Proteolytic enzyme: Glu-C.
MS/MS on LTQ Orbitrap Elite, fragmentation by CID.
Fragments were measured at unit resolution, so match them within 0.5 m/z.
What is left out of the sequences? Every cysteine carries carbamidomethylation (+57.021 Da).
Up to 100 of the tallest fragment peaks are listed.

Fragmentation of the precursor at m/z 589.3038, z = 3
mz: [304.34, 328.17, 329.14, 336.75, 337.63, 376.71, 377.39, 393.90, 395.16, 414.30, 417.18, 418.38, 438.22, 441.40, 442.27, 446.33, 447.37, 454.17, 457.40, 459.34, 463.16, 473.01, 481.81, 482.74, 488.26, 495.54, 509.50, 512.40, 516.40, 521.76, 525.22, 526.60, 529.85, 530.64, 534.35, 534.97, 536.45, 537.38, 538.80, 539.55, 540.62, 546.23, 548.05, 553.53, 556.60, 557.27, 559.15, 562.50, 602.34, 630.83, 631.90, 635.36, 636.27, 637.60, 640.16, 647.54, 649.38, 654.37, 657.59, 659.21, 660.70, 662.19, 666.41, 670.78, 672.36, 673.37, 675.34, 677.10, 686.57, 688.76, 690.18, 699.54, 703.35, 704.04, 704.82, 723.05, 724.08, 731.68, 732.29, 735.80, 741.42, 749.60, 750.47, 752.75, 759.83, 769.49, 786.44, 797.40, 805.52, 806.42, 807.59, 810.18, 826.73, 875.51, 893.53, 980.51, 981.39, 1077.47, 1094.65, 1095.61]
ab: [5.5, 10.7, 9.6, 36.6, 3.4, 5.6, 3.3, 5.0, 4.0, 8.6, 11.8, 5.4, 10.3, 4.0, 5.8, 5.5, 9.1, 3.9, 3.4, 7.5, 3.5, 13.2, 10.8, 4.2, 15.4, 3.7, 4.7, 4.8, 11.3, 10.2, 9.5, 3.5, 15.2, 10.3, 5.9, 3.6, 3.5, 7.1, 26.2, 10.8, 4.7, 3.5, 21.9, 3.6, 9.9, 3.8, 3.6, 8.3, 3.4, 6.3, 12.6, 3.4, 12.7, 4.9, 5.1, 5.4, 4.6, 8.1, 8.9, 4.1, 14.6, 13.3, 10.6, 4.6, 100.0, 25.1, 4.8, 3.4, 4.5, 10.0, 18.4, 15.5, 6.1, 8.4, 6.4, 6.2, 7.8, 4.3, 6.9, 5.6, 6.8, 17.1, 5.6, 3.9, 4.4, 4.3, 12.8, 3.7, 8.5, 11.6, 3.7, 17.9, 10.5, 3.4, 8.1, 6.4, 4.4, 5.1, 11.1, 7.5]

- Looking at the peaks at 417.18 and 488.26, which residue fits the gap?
  It works out to 71.08, which fits alanine (A) (residue mass 71.04).

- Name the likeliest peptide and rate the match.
  1. NFRFALGSSNPSALRE: 99%

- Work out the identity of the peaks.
  336.75 y6++, 417.18 y3, 438.22 b8-H2O++, 447.37 b8++, 481.81 b9-H2O++, 488.26 y4, 538.80 b10-H2O++, 548.05 b10++, 636.27 b5, 654.37 y6-H2O, 672.36 y6, 673.37 y6 M+1, 786.44 y7, 806.42 b7, 807.59 b7 M+1, 810.18 b15++, 826.73 y15++, 893.53 b8, 980.51 b9, 981.39 b9 M+1, 1094.65 b10, 1095.61 b10 M+1

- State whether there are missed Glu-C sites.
  It has none.

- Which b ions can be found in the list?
  b5, b7, b8, b9, b10 and b15.